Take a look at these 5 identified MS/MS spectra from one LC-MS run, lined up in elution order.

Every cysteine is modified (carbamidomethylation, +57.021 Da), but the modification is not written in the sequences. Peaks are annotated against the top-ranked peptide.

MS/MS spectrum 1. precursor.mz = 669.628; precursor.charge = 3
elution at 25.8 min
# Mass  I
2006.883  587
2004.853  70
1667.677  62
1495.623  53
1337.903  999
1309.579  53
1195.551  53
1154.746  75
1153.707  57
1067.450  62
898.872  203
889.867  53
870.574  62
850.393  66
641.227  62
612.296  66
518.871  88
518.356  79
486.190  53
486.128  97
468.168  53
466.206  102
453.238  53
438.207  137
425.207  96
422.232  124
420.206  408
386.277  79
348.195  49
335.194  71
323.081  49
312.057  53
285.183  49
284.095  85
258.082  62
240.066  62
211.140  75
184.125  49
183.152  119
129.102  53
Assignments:
  335.194 y3
  612.296 y5
  850.393 y7
  1067.450 y9
  1309.579 y12
  1495.623 y13
  1667.677 y15
  898.872 y16 2+
  211.140 b2
  129.102 y1-H2O
  889.867 y16-H2O 2+
  183.152 a2
Putative IDs:
1) PIEGDWNGAGCHTNYSTK (good, 90%)
Modified residues: only the fixed ones
Bonds covered: 8 of 17
Neutral mass: 2005.862 Da
Order taken from the database: P1-I2, G4-D5, N7-A9, G10-C11, H12-T13, N14-Y15, S16-K18

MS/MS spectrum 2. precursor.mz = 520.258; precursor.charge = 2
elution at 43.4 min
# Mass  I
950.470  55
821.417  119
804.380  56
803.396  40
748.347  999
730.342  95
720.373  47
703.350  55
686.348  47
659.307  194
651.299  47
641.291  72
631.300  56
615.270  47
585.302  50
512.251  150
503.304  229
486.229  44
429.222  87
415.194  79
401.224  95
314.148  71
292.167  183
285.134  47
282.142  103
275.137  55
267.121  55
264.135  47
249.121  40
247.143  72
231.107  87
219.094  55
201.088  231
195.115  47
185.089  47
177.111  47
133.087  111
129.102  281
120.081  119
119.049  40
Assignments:
  219.094 y2
  651.299 y6
  748.347 y7
  292.167 b2
  720.373 b6
  821.417 b7
  950.470 b8
  201.088 y2-H2O
  730.342 y7-H2O
  275.137 b2-NH3
  703.350 b6-NH3
  803.396 b7-H2O
  804.380 b7-NH3
  195.115 internal PP
  264.135 internal PPS-H2O
  282.142 internal PPS
  659.307 internal PPSFTE
  120.081 F immonium
Putative IDs:
1) YKPPSFTEA (firm, 99%)
Modified residues: none
Bonds covered: 5 of 8
Neutral mass: 1038.501 Da
Order taken from the database: Y1-K2, P4-F6

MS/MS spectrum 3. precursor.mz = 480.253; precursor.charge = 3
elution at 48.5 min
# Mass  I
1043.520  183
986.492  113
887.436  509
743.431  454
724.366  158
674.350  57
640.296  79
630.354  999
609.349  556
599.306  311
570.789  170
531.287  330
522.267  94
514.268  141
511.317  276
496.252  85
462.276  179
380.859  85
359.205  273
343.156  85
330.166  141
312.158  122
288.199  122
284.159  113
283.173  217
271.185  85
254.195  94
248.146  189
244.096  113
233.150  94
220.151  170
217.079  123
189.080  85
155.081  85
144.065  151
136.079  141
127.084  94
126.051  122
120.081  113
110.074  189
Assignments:
  359.205 y3
  609.349 y5
  724.366 y6
  887.436 y7
  986.492 y8
  1043.520 y9
  522.267 y9 2+
  570.789 y10 2+
  599.306 y11 2+
Putative IDs:
1) AGIGPGVYDIHSPR (firm, 99%)
Modified residues: none
Bonds covered: 8 of 13
Neutral mass: 1437.737 Da
Order taken from the database: A1-I3, I10-H11, S12-R14

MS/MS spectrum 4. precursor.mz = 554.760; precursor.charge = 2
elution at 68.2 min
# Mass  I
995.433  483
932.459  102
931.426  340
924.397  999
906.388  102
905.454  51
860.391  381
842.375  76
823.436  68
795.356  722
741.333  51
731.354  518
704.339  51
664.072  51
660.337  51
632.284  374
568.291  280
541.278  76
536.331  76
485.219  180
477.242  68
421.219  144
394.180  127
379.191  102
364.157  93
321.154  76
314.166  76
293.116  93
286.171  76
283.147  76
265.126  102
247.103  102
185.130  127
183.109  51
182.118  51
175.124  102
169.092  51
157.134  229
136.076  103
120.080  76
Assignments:
  485.219 y3
  632.284 y4
  795.356 y5
  924.397 y6
  995.433 y7
  185.130 b2
  314.166 b3
  477.242 b4
  321.154 y2-NH3
  421.219 y3-CH4SO
  568.291 y4-CH4SO
  731.354 y5-CH4SO
  906.388 y6-H2O
  157.134 a2
  293.116 internal EY
  120.080 F immonium
  136.076 Y immonium
Putative IDs:
1) LAEYFM(ox)YR (firm, 99%)
Modified residues: oxidation on M6
Bonds covered: 5 of 7
Neutral mass: 1107.505 Da
Order taken from the database: M6-R8

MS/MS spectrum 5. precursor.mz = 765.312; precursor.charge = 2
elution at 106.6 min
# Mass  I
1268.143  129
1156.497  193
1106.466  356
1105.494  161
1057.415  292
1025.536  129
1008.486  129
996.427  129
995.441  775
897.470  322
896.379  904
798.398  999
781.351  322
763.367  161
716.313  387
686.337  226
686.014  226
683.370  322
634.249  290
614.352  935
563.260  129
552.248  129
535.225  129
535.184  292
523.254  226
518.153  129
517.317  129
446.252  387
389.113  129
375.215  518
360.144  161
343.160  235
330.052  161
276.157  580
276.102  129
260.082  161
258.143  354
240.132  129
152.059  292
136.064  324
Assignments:
  276.157 y2
  614.352 y6
  781.351 y7
  896.379 y8
  995.441 y9
  535.184 b5
  634.249 b6
  258.143 y2-H2O
  683.370 y7-H3PO4
  798.398 y8-H3PO4
  897.470 y9-H3PO4
  1025.536 y10-H3PO4
  1105.494 y10-H2O
  389.113 b4-H2O
  518.153 b5-NH3
  1156.497 b12-H3PO4
  276.102 internal M(ox)Q
  343.160 internal QVD
Putative IDs:
1) GDSM(ox)QVDS(ph)PAAVEK (firm, 99%)
Modified residues: oxidation on M4 and phosphorylation on S8
Bonds covered: 5 of 13
Neutral mass: 1528.609 Da
Order taken from the database: G1-Q5, P9-V12, E13-K14

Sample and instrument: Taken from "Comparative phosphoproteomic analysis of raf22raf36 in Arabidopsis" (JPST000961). In terms of species, the sample is from Arabidopsis thaliana. For digestion, trypsin was used. Mass spectrometer: TripleTOF 5600.